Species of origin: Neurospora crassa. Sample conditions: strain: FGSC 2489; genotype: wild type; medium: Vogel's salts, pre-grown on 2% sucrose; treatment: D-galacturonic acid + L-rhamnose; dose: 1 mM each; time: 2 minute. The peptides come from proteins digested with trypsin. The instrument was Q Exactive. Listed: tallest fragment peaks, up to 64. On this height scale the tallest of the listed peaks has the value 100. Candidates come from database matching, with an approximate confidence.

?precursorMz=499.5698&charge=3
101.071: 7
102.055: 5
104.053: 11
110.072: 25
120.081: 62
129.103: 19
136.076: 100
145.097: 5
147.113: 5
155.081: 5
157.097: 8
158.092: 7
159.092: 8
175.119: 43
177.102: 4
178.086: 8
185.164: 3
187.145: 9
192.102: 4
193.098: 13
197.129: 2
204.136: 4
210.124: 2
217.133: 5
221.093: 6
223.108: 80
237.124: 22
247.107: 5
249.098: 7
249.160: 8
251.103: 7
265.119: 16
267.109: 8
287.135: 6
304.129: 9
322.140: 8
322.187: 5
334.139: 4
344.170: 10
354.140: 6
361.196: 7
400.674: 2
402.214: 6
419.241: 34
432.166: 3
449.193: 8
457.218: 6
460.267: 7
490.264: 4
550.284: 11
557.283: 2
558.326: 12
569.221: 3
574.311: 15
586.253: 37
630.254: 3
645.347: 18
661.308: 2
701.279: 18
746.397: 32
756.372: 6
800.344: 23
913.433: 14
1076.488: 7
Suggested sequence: VGYTYLVDHNC[+57.0215]R
Reliability: high, 99%
Mods: carbamidomethylation on C11
Monoisotopic mass: 1495.6878 Da
Intensity explained: 40%
Bonds covered: 8 of 11
From protein: F1F0 ATP synthase assembly protein Atp10 (NCU02705, Q7SH24)
Protein positions: 302-313
Protein's organism: Neurospora crassa
Matched peaks:
110.072  imm(H)
129.103  a2+
136.076  imm(Y)
157.097  b2+
158.092  y1-NH3+
175.119  y1+
304.129  GYT-H2O internal
322.140  GYT internal
400.674  y6++
432.166  y3-NH3+
449.193  y3+
457.218  y7++
569.221  y4-NH3+
586.253  y4+
701.279  y5+
800.344  y6+
913.433  y7+
1076.488  y8+